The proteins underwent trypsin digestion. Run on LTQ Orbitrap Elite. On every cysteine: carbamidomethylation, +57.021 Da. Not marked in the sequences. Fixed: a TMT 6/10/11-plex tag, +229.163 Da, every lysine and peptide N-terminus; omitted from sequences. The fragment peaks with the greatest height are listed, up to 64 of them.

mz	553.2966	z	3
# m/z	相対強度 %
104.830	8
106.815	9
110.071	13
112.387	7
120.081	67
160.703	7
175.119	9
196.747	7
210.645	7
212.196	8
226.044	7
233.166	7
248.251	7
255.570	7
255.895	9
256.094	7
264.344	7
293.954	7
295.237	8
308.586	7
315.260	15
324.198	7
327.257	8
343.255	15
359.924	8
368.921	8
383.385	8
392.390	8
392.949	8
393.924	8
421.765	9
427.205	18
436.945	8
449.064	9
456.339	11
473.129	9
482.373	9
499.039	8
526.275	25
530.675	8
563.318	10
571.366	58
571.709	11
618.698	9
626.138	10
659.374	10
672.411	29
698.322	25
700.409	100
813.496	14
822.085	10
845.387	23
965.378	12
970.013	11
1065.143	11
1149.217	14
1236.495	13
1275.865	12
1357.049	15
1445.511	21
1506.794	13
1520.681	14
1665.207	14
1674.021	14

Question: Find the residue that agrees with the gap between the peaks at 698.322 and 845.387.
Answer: Gap 147.065: phenylalanine (F), residue mass 147.068.

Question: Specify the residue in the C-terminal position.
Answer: R = arginine.

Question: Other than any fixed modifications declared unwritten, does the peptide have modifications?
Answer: No.

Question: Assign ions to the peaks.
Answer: 175.12 is y1; 427.21 is y3; 526.28 is y4; 698.32 is y6; 845.39 is y7; 343.26 is b1; 456.34 is b2; 571.37 is b3; 700.41 is b4; 813.50 is b5; 315.26 is a1; 672.41 is a4; 110.07 is imm(H); 120.08 is imm(F)

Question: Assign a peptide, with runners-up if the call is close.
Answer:
1. LIDELFGDVHDR (near certain)

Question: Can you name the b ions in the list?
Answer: b1, b2, b3, b4 and b5.

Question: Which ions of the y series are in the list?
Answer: y1, y3, y4, y6 and y7.

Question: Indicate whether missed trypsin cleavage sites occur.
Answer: No missed cleavages.

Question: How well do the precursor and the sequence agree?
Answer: The m/z calculates to 553.2964, so the error is +0.3 ppm.